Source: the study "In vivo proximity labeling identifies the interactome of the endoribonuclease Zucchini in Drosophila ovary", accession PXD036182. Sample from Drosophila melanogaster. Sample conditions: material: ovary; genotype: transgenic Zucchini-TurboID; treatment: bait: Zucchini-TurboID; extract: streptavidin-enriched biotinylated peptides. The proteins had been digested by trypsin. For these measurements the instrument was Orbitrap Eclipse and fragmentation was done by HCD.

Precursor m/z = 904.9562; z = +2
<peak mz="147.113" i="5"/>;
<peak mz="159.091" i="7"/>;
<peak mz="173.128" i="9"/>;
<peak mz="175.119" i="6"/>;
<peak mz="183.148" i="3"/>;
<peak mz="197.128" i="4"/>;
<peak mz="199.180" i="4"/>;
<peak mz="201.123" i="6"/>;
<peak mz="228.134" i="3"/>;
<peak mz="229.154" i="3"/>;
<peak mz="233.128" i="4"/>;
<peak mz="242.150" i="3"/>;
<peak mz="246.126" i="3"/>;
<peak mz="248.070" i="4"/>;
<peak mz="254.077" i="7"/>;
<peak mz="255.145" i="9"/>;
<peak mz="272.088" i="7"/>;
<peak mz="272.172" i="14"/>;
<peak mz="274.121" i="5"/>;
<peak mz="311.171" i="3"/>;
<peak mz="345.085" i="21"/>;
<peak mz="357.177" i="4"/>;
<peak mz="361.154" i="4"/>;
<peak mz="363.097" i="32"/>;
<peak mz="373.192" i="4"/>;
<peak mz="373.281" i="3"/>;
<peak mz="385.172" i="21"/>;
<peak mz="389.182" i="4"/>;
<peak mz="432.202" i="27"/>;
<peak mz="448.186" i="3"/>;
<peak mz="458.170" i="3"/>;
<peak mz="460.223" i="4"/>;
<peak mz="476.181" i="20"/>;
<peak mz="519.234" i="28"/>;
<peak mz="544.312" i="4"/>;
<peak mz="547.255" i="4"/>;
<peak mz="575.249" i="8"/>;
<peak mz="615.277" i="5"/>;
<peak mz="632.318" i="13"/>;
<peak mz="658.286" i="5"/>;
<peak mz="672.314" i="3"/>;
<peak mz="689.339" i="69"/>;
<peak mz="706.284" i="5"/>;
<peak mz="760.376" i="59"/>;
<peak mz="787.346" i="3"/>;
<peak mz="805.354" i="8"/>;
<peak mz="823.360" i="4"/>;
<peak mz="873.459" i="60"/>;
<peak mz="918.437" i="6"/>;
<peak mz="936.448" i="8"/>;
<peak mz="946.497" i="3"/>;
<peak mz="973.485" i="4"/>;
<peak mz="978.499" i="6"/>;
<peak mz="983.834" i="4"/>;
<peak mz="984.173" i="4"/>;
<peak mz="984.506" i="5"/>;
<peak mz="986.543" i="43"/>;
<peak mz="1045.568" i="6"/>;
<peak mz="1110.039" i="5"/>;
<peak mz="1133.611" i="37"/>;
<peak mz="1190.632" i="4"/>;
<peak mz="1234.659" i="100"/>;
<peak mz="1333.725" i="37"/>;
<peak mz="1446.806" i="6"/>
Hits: {"DSC[Carbamidomethyl]LVTFLLAGISC[Carbamidomethyl]PR": "secure"}
Modified residues: carbamidomethylation on C3 and carbamidomethylation on C14 | Molecular formula: C78H129N21O24S2 | Calculated monoisotopic mass: 1807.8961 Da | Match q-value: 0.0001 | Protein match: Staphylococcal nuclease domain-containing protein 1 (Tudor-SN, Q9W0S7) | Species: Drosophila melanogaster | Precursor neutral mass: 1807.898 Da | Order not shown by the fragments: D1-C3
Annotation: 173.13 internal VT-28; 175.12 y1; 201.12 internal VT; 242.15 internal LAG; 246.13 internal C[Carbamidomethyl]L-28; 248.07 internal SC[Carbamidomethyl]; 255.15 y2-17; 272.17 y2; 274.12 internal C[Carbamidomethyl]L; 345.09 b3-18; 361.15 internal SC[Carbamidomethyl]L; 363.10 b3; 373.19 internal C[Carbamidomethyl]LV; 432.20 y3; 448.19 a4; 458.17 b4-18; 460.22 internal SC[Carbamidomethyl]LV; 476.18 b4; 519.23 y4; 547.26 a5; 575.25 b5; 632.32 y5; 658.29 b6-18; 672.31 y6-17; 689.34 y6; 760.38 y7; 805.35 b7-18; 823.36 b7; 873.46 y8; 918.44 b8-18; 936.45 b8; 986.54 y9; 1133.61 y10; 1234.66 y11; 1333.73 y12; 1446.81 y13